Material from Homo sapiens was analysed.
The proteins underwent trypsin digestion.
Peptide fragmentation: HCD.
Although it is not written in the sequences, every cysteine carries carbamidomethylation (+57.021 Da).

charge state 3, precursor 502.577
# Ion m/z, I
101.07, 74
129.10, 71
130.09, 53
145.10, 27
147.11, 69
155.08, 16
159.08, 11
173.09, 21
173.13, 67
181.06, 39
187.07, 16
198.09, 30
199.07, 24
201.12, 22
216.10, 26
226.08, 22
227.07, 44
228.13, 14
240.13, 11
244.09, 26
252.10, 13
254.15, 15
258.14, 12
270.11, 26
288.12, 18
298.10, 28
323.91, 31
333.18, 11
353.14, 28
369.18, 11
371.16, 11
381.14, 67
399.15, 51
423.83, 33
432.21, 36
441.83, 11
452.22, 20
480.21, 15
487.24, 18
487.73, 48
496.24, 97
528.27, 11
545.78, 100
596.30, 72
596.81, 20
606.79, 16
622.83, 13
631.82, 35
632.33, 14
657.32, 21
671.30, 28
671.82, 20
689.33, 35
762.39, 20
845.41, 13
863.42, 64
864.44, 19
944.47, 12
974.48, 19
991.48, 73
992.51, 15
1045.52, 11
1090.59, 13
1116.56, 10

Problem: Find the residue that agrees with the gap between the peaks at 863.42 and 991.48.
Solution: Delta = 128.06; match: glutamine (Q) (residue mass 128.06).

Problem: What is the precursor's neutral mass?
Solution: First m/z − 1.00728, then × 3: 1504.709 Da.

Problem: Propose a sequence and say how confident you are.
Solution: QDATVQTERGSGEK (prob. 99%)

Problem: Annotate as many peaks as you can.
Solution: [(147.11, "y1"), (333.18, "y3"), (863.42, "y8"), (432.21, "y8++"), (991.48, "y9"), (496.24, "y9++"), (545.78, "y10++"), (596.30, "y11++"), (631.82, "y12++"), (689.33, "y13++"), (244.09, "b2"), (129.10, "y1-H2O"), (130.09, "y1-NH3"), (258.14, "y2-H2O"), (845.41, "y8-H2O"), (487.24, "y9-H2O++"), (487.73, "y9-NH3++"), (226.08, "b2-H2O"), (227.07, "b2-NH3"), (298.10, "b3-NH3"), (399.15, "b4-NH3"), (671.30, "b13-H2O++"), (101.07, "a1"), (216.10, "a2"), (145.10, "internal AT-CO"), (155.08, "internal AT-H2O"), (159.08, "internal DA-CO"), (173.09, "internal AT"), (173.13, "internal TV-CO"), (187.07, "internal DA"), (201.12, "internal TV"), (228.13, "internal VQ"), (270.11, "internal DAT-H2O"), (288.12, "internal DAT")]

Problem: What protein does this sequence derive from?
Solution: TP53-binding protein 1 (TP53BP1, Q12888), residues 1192 to 1205.

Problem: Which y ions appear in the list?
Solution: y1, y3, y8, y9, y10, y11, y12 and y13.

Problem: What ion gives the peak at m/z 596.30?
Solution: m/z 596.30 represents y11++, namely the last 11 residues (TVQTERGSGEK), charge 2+.

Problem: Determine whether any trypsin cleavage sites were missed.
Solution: 1 (after R9).